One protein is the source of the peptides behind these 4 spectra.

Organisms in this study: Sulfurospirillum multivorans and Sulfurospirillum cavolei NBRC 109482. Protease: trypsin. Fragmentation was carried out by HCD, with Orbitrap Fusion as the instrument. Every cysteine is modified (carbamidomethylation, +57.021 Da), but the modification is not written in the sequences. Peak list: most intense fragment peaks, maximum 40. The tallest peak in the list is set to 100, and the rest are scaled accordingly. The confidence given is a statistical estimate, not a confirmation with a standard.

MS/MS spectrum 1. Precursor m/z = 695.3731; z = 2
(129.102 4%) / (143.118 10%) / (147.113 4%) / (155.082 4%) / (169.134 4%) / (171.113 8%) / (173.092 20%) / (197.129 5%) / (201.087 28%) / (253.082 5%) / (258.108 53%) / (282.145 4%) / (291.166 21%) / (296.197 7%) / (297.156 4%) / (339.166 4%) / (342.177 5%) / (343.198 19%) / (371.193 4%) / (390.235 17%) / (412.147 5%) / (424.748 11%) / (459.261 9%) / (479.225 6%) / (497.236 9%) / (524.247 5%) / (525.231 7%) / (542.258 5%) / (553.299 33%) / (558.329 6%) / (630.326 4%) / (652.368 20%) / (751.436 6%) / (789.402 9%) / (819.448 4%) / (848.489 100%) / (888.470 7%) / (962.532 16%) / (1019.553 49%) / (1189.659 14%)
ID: AEGLGNPVVYVGSK (secure, 99%)
Assignments:
129.102: y(1)-H2O
143.118: internal GL-CO
147.113: y(1)
169.134: internal PV-CO
171.113: internal GL
173.092: a(2)
197.129: internal PV
201.087: b(2)
258.108: b(3)
291.166: y(3)
296.197: internal PVV
342.177: internal GLGN
343.198: a(4)
371.193: b(4)
390.235: y(4)
424.748: y(8)++
459.261: internal PVVY
524.247: b(6)-H2O
525.231: b(6)-NH3
542.258: b(6)
553.299: y(5)
558.329: internal PVVYV
652.368: y(6)
751.436: y(7)
848.489: y(8)
962.532: y(9)
1019.553: y(10)
1189.659: y(12)

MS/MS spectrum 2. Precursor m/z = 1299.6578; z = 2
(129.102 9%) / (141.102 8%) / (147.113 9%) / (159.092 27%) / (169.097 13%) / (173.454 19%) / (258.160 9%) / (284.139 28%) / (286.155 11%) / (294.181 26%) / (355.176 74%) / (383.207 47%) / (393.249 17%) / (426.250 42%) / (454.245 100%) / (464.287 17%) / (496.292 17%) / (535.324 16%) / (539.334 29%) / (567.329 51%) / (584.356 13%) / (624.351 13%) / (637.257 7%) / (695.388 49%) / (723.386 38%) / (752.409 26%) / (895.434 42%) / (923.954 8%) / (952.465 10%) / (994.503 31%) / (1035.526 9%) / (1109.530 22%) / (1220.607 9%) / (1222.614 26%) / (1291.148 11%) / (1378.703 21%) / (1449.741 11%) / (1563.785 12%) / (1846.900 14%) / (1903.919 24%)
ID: APWVIQGPGENAGVIDVGDGMAAVFK (secure, 99%)
Assignments:
129.102: y(1)-H2O
141.102: a(2)
147.113: y(1)
159.092: immonium W
169.097: b(2)
258.160: internal WV-CO
284.139: internal PW
286.155: internal WV
294.181: y(2)
355.176: b(3)
383.207: internal PWV
393.249: y(3)
426.250: a(4)
454.245: b(4)
464.287: y(4)
496.292: internal PWVI
535.324: y(5)
539.334: a(5)
567.329: b(5)
624.351: internal PWVIQ
695.388: b(6)
723.386: y(7)
752.409: b(7)
895.434: y(9)
923.954: y(19)++
952.465: y(20)++
994.503: y(10)
1035.526: b(10)
1109.530: y(11)
1220.607: b(12)
1222.614: y(12)
1291.148: precursor-NH3++
1378.703: y(14)
1449.741: y(15)
1563.785: y(16)
1846.900: y(19)
1903.919: y(20)

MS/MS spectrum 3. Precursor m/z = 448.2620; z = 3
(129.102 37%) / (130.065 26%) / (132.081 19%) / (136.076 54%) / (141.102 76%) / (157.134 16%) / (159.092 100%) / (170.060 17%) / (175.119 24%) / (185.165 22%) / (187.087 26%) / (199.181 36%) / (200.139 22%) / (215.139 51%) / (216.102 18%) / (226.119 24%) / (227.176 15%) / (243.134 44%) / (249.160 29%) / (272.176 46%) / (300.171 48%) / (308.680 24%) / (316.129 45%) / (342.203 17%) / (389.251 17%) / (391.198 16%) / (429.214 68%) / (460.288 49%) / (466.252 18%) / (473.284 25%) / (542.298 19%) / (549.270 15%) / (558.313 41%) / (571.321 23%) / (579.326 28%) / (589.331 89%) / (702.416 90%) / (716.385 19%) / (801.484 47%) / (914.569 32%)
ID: LWELVIEANKK (secure, 99%)
Assignments:
129.102: y(1)-H2O
159.092: immonium W
215.139: internal EL-CO
243.134: internal EL
272.176: a(2)
300.171: b(2)
316.129: internal WE
342.203: internal ELV
389.251: y(3)
429.214: b(3)
460.288: y(4)
542.298: b(4)
571.321: y(5)-H2O
589.331: y(5)
702.416: y(6)
801.484: y(7)
914.569: y(8)

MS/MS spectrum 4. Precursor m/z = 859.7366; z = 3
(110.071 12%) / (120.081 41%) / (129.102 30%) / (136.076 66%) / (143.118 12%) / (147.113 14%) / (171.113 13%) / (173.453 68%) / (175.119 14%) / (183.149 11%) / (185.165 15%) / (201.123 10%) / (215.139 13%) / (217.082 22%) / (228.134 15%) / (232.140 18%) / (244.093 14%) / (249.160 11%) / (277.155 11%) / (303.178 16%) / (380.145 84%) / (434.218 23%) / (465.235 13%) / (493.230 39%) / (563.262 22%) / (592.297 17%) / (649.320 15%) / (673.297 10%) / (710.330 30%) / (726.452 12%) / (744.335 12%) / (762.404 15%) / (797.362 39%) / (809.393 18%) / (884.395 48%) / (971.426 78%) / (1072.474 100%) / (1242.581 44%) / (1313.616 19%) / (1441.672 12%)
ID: TDYIVGIQDMGAAGLTSSSFEMAGR (secure, 99%)
Assignments:
120.081: immonium F
136.076: immonium Y
143.118: internal GI-CO
171.113: internal GI
175.119: y(1)
215.139: internal LT
217.082: b(2)
232.140: y(2)
244.093: internal QD
249.160: internal YI-CO
277.155: internal YI
303.178: y(3)
380.145: b(3)
434.218: y(4)
465.235: a(4)
493.230: b(4)
563.262: y(5)
592.297: b(5)
649.320: b(6)
710.330: y(6)
762.404: b(7)
797.362: y(7)
884.395: y(8)
971.426: y(9)
1072.474: y(10)
1242.581: y(12)
1313.616: y(13)
1441.672: y(15)

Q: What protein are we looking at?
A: Phosphoribosylformylglycinamidine synthase subunit PurL (purL, A0AA86AMW5, Sulfurospirillum multivorans).

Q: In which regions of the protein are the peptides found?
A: APWVIQGPGENAGVIDVGDGMAAVFK (61-86), AEGLGNPVVYVGSK (199-212), TDYIVGIQDMGAAGLTSSSFEMAGR (260-284), LWELVIEANKK (614-624).

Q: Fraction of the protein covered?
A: Coverage 10% (76/733 residues).